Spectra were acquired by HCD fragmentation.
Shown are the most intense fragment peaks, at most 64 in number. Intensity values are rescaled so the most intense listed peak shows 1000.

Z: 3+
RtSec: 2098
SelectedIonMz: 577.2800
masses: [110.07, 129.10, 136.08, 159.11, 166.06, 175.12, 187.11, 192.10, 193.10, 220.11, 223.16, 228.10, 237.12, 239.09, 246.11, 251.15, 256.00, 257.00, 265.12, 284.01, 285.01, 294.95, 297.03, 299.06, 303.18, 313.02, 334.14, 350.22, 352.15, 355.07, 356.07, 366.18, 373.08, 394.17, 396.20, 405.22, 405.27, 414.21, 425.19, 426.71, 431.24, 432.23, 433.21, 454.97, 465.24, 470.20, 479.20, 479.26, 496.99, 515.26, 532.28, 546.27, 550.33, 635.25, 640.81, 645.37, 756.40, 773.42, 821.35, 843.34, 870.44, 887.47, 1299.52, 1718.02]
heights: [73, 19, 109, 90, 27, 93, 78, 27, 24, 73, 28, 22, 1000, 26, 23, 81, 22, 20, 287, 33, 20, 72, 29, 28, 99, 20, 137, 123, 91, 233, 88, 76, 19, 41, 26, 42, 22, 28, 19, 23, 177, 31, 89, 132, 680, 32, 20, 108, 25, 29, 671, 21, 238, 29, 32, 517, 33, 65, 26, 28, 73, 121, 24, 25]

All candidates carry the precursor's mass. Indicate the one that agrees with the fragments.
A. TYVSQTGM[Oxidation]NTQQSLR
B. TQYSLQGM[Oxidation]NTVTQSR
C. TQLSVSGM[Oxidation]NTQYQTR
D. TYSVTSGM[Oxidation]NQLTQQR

TYSVTSGM[Oxidation]NQLTQQR, candidate D.

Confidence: 90%
Assignments:
- 175.12: y1
- 303.18: y2
- 431.24: y3
- 532.28: y4
- 645.37: y5
- 773.42: y6
- 887.47: y7
- 546.27: y9²⁺
- 265.12: b2
- 352.15: b3
- 414.21: y3-NH3
- 515.26: y4-NH3
- 756.40: y6-NH3
- 870.44: y7-NH3
- 334.14: b3-H2O
- 433.21: b4-H2O
- 237.12: a2
- 159.11: int. SV-CO
- 187.11: int. SV
- 228.10: int. TSG-H2O
- 246.11: int. TSG
- 136.08: imm(Y)